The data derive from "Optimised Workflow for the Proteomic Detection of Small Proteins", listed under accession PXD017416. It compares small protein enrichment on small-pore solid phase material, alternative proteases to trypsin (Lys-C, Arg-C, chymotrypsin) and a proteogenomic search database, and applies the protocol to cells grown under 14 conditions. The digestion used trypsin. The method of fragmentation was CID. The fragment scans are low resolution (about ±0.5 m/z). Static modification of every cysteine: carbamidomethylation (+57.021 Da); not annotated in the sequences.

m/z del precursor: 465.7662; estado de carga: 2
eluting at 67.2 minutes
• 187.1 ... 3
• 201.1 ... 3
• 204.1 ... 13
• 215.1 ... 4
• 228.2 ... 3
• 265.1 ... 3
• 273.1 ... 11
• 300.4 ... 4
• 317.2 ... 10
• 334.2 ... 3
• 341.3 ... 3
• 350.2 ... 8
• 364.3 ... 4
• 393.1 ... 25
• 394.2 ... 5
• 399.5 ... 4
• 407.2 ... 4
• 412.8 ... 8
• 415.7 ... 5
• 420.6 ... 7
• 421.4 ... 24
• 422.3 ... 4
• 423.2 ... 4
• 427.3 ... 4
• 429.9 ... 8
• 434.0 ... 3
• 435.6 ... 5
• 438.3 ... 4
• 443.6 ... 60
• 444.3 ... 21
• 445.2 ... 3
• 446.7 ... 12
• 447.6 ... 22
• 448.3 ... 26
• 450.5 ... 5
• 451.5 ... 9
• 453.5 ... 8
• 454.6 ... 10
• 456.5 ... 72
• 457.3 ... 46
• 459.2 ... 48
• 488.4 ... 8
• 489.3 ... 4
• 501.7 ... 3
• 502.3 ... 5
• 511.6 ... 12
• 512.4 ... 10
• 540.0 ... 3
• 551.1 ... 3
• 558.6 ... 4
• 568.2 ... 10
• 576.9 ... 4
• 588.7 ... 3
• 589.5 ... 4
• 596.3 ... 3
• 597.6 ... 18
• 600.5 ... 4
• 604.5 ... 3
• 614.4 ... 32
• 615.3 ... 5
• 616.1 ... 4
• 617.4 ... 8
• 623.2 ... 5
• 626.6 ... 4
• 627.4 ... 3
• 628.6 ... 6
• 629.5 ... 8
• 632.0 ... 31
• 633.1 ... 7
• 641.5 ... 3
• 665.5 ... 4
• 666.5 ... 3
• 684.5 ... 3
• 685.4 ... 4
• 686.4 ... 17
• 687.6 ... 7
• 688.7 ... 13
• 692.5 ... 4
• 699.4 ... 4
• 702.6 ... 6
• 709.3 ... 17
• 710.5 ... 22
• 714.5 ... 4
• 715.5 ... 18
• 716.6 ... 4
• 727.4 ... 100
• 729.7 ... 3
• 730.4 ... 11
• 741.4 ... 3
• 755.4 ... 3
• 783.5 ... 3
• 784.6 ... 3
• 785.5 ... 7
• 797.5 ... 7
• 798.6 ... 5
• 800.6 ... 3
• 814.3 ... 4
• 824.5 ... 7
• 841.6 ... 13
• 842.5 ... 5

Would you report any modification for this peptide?
Yes, the peptide is modified: carbamylation on K5.

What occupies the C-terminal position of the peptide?
Alanine, written A.

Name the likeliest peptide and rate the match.
VTIEK[Carbamyl]INA (confidence 90%)

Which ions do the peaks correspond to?
204.1 → y2
317.2 → y3
488.4 → y4
617.4 → y5
730.4 → y6
201.1 → b2
614.4 → b5
727.4 → b6
841.6 → b7
421.4 → b7^2
187.1 → y2-NH3
710.5 → b6-NH3
824.5 → b7-NH3
456.5 → precursor-H2O^2
615.3 → b5 M+1
842.5 → b7 M+1

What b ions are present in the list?
b2, b5, b6 and b7.